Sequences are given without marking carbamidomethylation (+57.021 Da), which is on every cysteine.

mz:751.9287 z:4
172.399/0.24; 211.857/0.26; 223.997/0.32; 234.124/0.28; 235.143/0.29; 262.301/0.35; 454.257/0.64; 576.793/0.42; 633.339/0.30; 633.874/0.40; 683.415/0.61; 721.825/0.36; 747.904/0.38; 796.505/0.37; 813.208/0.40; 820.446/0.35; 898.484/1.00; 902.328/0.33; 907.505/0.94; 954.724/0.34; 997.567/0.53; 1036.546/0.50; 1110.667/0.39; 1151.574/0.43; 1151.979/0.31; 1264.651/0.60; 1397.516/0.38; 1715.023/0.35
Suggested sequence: IRLATQIGSGLVGVLYVLDEPSIGLHQR
Reliability: probable, 90%
Not ruled out: none found
Molecular formula: C135H226N38O39 | Mass error: -0.4 ppm | Intensity explained: 56% | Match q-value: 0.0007 | Order not shown by the fragments: I1-Q6, G8-G10, L15-V17, P21-R28
Assigned peaks:
172.399/0.24 (?); 211.857/0.26 (?); 223.997/0.32 (?); 234.124/0.28 (?); 235.143/0.29 (?); 262.301/0.35 (?); 454.257/0.64 (y8++); 576.793/0.42 (?); 633.339/0.30 (?); 633.874/0.40 (b13++); 683.415/0.61 (b6); 721.825/0.36 (?); 747.904/0.38 (?); 796.505/0.37 (b7); 813.208/0.40 (?); 820.446/0.35 (y14++); 898.484/1.00 (y16++); 902.328/0.33 (?); 907.505/0.94 (y8); 954.724/0.34 (?); 997.567/0.53 (b10); 1036.546/0.50 (y9); 1110.667/0.39 (b11); 1151.574/0.43 (y10); 1151.979/0.31 (?); 1264.651/0.60 (y11); 1397.516/0.38 (?); 1715.023/0.35 (?)

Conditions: Species sampled: Mycolicibacterium smegmatis. The peptides come from proteins digested with trypsin. Spectra were recorded on Orbitrap Fusion Lumos using HCD fragmentation.